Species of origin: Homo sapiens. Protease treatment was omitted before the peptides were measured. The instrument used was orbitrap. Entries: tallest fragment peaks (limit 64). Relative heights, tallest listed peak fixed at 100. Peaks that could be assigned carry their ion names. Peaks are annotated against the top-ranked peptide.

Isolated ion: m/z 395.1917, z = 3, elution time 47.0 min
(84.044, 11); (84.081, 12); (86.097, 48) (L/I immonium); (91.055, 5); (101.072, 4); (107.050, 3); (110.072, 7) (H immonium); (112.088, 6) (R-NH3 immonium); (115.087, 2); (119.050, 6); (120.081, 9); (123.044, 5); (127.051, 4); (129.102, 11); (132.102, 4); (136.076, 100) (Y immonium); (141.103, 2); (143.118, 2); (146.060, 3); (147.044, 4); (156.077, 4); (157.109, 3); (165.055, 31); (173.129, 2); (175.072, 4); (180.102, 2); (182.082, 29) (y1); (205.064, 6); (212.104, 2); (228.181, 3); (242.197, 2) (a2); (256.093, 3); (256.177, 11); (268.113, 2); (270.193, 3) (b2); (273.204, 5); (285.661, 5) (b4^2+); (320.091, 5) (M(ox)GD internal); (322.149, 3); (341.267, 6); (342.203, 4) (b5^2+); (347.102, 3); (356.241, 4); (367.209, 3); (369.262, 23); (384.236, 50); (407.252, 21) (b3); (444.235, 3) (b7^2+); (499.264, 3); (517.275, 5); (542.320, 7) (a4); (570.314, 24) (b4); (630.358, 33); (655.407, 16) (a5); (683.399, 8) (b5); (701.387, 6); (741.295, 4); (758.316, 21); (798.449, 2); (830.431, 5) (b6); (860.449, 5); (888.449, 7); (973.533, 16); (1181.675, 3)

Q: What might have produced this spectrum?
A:
- RLHYIM(ox)GDY (confidence 99%)

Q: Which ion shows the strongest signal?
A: m/z 136.076: Y immonium, the immonium ion of tyrosine.